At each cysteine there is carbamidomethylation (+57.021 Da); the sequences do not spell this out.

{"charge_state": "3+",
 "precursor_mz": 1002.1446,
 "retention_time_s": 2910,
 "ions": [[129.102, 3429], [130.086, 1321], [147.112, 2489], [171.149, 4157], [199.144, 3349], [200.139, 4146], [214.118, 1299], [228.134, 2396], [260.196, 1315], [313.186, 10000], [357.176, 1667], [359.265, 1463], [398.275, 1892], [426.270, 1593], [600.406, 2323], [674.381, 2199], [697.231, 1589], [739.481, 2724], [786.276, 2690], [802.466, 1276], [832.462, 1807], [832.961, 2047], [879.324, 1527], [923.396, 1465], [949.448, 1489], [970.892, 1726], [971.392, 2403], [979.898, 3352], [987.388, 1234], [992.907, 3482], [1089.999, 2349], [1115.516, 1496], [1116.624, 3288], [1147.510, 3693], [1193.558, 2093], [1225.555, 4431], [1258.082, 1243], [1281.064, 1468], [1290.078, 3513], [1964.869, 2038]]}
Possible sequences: {"VVNIEGVDSNM[+15.9949]CCGTHVSNLSDLQVIK": 0.90}
Mods: oxidation on M11 | Calculated mass: 3003.4100 Da | Backbone bonds with an ion: 12 of 26 | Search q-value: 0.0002 | Source protein: Alanyl-tRNA editing protein Aarsd1 (AARSD1, Q9BTE6) | Residues: 198-224 | Taxon: Homo sapiens | Neutral mass: 3003.412 Da | Stretches of unproven order: G6-V7, S9-V17, S18-L20, S21-D22, L23-Q24
Fragment annotation: 147.112 [y1] | 260.196 [y2] | 359.265 [y3] | 600.406 [y5] | 802.466 [y7] | 1116.624 [y10] | 1089.999 [y19++] | 1147.510 [y20++] | 1225.555 [y22++] | 1290.078 [y23++] | 199.144 [b2] | 313.186 [b3] | 426.270 [b4] | 129.102 [y1-H2O] | 130.086 [y1-NH3] | 1115.516 [y20-CH4SO++] | 1193.558 [y22-CH4SO++] | 1258.082 [y23-CH4SO++] | 1281.064 [y23-H2O++] | 979.898 [b18-NH3++] | 171.149 [a2] | 398.275 [a4] | 200.139 [internal-NI-CO] | 214.118 [internal-VN] | 228.134 [internal-NI] | 357.176 [internal-NIE]

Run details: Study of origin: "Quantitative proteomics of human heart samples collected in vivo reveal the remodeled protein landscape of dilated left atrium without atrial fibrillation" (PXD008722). The sample was prepared from Homo sapiens. The sample: material: right atrium biopsy; clinical group: mitral valve regurgitation; fraction: 11. Enzyme used for proteolysis: trypsin. Mass spectrometer Q Exactive, fragmentation HCD.